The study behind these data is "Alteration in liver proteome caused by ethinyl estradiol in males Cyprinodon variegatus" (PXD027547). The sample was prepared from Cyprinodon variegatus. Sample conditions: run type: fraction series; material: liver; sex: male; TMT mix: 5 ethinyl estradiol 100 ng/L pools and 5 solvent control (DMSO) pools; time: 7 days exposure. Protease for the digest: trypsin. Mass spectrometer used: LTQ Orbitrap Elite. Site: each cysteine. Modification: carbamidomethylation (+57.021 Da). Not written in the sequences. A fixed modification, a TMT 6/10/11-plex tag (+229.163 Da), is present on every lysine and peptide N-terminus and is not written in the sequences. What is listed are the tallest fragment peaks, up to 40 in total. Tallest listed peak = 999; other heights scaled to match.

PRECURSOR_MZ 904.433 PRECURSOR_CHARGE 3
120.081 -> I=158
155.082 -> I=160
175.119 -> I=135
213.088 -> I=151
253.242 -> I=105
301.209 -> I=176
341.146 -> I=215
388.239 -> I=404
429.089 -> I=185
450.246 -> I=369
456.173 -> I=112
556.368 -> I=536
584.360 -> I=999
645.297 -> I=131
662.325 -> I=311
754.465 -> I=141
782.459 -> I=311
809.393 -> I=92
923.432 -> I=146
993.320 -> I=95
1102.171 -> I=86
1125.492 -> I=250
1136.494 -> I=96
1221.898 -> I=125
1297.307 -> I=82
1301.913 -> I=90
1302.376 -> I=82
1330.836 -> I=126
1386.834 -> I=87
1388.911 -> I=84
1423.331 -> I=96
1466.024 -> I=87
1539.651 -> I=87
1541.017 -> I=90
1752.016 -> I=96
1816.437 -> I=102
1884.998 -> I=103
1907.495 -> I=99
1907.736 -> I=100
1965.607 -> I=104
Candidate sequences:
1) ASPVPTPGADDTFTSDNFPDFQR (prob. 90%)
Formula: C117[13C]4H176N29[15N]O41
Matched intensity: 68%
Cleavages seen: 10 of 22
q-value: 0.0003
Precursor neutral mass: 2710.277 Da
Peak annotations: 175.119 = y1 +R; 450.246 = y3 +FQ; 662.325 = y5 +PD; 809.393 = y6 +F; 923.432 = y7 +N; 1125.492 = y9 +SD; 301.209 = b1 +A; 388.239 = b2 +S; 584.360 = b4 +PV; 782.459 = b6 +PT; 645.297 = y5-NH3; 556.368 = a4; 754.465 = a6; 155.082 = int. PG; 213.088 = int. PD; 341.146 = int. PGAD; 456.173 = int. PGADD; 120.081 = immonium F